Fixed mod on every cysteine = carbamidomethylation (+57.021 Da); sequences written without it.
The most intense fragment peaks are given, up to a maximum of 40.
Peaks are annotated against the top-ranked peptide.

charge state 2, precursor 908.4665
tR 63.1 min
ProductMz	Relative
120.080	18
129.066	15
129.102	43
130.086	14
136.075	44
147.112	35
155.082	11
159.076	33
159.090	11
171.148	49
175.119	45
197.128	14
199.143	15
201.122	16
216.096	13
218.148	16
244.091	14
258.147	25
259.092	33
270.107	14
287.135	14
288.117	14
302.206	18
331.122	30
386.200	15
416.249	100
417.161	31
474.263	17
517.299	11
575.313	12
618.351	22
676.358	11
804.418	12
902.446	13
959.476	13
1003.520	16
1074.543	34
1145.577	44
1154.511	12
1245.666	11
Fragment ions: 147.11 y1, 218.15 y2, 416.25 y4, 517.30 y5, 618.35 y6, 804.42 y7, 1003.52 y10, 1074.54 y11, 1145.58 y12, 216.10 b2, 331.12 b3, 129.10 y1-H2O, 130.09 y1-NH3, 201.12 y2-NH3, 129.07 internal AG, 244.09 internal DAG, 159.09 W immonium
First choice: TNDAGLVAAGAAWTTPTAK
Probability: 99%
Modifications: none
Chemical formula: C79H126N22O27
Calculated mass: 1814.9163 Da
Error: +1.2 ppm
Backbone bonds with an ion: 11 of 18
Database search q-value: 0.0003
Protein match: LsmAD domain-containing protein (PHATRDRAFT_44892, B7FW14)
Location: 194-212
Protein's organism: Phaeodactylum tricornutum
Neutral mass: 1814.918 Da
Order not fixed by the main ion series: T1-N2, A4-V7, G10-A12, P16-T17

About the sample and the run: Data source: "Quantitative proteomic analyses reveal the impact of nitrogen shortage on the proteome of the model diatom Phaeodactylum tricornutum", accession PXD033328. Sample organism: Phaeodactylum tricornutum. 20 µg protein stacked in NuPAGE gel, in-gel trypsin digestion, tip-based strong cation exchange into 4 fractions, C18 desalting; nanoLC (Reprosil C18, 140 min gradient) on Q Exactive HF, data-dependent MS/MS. The sample: strain: Pt1 CCMP2561; material: cells; time: 7 days. Proteins were digested with trypsin. For these measurements the instrument was Q Exactive HF and fragmentation was done by HCD.